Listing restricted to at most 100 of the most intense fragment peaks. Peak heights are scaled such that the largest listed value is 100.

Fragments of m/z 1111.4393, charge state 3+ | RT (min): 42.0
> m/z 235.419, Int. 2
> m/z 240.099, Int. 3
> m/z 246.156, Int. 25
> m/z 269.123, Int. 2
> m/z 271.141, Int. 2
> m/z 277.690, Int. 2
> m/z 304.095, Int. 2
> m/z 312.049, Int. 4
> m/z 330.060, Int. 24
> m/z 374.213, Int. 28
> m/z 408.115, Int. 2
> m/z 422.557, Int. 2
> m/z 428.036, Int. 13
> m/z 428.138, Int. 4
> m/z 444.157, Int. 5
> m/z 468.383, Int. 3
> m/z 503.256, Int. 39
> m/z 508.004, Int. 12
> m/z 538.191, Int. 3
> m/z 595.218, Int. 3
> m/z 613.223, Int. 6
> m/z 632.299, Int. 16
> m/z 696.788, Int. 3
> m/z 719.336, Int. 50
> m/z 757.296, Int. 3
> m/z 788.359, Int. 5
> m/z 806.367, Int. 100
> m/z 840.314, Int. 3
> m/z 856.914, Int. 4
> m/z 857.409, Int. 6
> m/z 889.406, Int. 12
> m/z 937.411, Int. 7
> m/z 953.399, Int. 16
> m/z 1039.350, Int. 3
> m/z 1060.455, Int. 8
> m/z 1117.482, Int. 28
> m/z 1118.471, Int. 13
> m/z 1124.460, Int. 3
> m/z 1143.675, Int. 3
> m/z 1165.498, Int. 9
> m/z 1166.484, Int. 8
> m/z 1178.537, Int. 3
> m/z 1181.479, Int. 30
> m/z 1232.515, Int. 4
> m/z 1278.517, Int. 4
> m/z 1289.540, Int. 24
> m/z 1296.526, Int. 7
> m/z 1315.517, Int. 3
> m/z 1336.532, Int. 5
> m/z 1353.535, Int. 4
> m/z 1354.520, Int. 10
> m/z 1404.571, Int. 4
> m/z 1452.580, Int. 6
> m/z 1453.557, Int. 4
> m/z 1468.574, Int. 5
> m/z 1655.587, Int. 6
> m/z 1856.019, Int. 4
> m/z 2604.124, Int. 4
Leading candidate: NASNDGSEGGM[Oxidation]LNGAGTGMDANGNGNM[Oxidation]SSEEQAR, probability 30%; else NASNDGSEGGMLNGAGTGM[Oxidation]DANGNGNM[Oxidation]SSEEQAR, probability 30%; else none of these, probability 40%
The peaks do not settle the modification site.
Precursor neutral mass: 3331.296 Da
Fragment annotation for the leading candidate: 246.156 is y(2)+ | 304.095 is internal GMD | 374.213 is y(3)+ | 503.256 is y(4)+ | 632.299 is y(5)+ | 719.336 is y(6)+ | 788.359 is y(7)-H2O+ | 806.367 is y(7)+ | 889.406 is y(8)-CH4SO+ | 953.399 is y(8)+ | 1124.460 is y(10)+ | 1278.517 is y(12)-NH3+

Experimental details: Digestion: trypsin.